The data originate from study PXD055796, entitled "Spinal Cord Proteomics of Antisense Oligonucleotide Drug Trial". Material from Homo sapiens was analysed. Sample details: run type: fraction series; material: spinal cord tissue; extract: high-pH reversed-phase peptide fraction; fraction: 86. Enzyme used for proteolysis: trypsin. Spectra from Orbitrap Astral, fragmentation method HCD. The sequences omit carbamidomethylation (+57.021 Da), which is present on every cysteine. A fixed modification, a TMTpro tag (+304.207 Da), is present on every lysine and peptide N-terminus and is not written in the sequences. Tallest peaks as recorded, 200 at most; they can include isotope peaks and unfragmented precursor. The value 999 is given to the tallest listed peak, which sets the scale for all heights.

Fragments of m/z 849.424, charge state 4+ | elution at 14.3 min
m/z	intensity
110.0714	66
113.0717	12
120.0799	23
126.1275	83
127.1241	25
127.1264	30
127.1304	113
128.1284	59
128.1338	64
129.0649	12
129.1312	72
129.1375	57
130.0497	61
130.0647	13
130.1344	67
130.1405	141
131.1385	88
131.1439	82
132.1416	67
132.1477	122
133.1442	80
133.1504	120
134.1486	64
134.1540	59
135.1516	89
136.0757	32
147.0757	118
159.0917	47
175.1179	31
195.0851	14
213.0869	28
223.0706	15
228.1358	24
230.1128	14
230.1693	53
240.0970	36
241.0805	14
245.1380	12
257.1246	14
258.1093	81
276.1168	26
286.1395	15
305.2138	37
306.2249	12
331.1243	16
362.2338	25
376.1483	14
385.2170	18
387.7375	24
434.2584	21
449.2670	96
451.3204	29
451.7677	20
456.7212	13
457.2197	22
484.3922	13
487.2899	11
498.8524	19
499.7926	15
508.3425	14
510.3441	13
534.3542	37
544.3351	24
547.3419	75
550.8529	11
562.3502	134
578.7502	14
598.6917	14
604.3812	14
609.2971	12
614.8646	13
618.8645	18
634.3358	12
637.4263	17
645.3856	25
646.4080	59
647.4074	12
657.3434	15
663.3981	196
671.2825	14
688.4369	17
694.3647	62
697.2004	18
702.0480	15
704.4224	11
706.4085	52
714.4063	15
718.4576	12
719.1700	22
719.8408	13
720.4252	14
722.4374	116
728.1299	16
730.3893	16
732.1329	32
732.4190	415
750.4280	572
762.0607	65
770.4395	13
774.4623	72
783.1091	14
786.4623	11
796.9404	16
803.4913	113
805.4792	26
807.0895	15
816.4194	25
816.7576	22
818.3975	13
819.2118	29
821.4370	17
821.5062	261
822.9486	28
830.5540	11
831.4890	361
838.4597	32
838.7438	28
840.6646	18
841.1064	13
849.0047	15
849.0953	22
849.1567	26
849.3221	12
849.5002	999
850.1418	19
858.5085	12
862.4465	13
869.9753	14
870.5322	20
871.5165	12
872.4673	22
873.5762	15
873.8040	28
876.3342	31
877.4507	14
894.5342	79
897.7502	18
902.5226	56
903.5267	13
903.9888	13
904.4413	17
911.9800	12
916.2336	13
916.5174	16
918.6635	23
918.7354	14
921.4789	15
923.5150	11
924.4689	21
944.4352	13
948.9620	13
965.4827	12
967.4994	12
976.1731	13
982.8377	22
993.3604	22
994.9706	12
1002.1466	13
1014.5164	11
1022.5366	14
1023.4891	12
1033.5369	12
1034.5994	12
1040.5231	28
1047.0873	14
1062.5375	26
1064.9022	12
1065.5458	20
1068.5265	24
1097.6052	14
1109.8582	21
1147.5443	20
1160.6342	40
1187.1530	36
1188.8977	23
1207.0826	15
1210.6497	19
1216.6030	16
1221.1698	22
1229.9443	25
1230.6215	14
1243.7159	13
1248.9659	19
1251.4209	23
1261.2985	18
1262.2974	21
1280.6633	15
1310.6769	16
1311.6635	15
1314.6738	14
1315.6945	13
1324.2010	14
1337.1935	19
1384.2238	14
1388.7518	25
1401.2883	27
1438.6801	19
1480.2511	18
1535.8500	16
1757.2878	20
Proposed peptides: {"EIVQQLIDEYHAATRPDYISWGTQEQ": "high, 90%"}
Mods: only the fixed ones; Calculated mass: 3393.6802 Da; Cleavages seen: 14 of 25
Annotated peaks: 110.07 Imm-H, 126.13 tag reporter, 127.12 tag reporter, 127.13 tag reporter, 127.13 tag reporter, 128.13 tag reporter, 128.13 tag reporter, 129.06 y1-H2O, 129.13 tag reporter, 129.14 tag reporter, 130.13 tag reporter, 130.14 tag reporter, 131.14 tag reporter, 131.14 tag reporter, 132.14 tag reporter, 132.15 tag reporter, 133.14 tag reporter, 133.15 tag reporter, 134.15 tag reporter, 134.15 tag reporter, 135.15 tag reporter, 136.08 Imm-Y, 147.08 y1, 159.09 Imm-W, 258.11 y2-H2O, 276.12 y2, 305.21 whole tag, 434.26 b1, 547.34 b2, 646.41 b3, 647.41 b3+i, 762.06 b17^3, 774.46 b4, 816.42 b18^3, 816.76 b18^3+i, 872.47 b12^2, 902.52 b5, 903.53 b5+i, 1040.52 b24^3, 1243.72 b8, 1280.66 b19^2, 1315.69 b20-NH3^2, 1324.20 b20^2, 1535.85 b10